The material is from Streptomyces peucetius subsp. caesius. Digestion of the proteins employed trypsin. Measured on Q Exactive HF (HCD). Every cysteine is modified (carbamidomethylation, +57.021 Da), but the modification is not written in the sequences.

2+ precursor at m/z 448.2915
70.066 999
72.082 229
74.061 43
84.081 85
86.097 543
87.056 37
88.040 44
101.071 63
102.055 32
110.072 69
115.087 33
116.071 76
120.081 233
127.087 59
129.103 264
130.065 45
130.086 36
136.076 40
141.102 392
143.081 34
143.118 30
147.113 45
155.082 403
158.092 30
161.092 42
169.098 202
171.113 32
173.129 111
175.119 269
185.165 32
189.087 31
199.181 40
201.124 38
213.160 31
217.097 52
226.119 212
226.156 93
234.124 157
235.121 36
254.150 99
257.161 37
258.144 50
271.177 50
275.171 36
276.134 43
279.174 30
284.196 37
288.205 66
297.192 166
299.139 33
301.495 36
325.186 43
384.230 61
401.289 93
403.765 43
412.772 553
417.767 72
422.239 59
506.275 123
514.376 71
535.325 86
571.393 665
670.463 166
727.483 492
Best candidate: APGVGLLLR - 99%
Modified residues: none
Mass error: +3.7 ppm
Intensity explained: 70%
Backbone bonds with an ion: 8 of 8
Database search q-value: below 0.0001
Residues the ladder does not order: none
Ion assignments:
70.066,P immonium
571.393,y5
412.772,y8++
86.097,L/I immonium
727.483,y7
155.082,internal PG
141.102,a2
175.119,y1
72.082,V immonium
226.119,b3
169.098,b2
297.192,a4
670.463,y6
254.150,internal PGV
401.289,y3
514.376,y4
288.205,y2
127.087,internal PG-CO
271.177,y2-NH3
325.186,b4
284.196,internal GLL
171.113,internal GL
158.092,y1-NH3
143.118,internal GL-CO